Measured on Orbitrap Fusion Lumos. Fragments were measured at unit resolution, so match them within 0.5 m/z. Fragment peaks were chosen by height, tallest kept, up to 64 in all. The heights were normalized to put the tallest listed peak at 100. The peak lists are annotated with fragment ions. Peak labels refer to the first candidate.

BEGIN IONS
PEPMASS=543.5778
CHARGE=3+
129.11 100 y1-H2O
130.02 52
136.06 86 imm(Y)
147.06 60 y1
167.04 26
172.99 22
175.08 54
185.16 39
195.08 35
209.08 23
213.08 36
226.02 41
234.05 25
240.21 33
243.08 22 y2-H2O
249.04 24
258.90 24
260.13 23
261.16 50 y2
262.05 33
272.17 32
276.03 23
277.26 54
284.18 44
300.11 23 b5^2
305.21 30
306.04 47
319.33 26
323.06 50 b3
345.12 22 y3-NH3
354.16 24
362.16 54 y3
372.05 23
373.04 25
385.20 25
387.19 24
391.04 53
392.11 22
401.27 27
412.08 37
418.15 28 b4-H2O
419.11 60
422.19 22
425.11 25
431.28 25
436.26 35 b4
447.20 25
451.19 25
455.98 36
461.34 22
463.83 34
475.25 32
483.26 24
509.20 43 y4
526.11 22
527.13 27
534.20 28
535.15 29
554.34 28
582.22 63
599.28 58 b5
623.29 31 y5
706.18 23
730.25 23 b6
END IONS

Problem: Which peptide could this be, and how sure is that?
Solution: QGHIYMEM(+15.99)NFTNK
Match probability: 85%
Other contenders: QGHIYM(+15.99)EMNFTNK (15%)
Same sequence; the site is what is uncertain.

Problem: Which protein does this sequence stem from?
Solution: AP-2 complex subunit beta (Ap2b1, P62944), residues 733 to 745.

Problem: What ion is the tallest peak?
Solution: The ion y1-H2O gives the peak at m/z 129.11; it corresponds to the last residue (K), charge 1+ after loss of water.

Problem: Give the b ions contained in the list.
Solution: b3, b4, b5 and b6.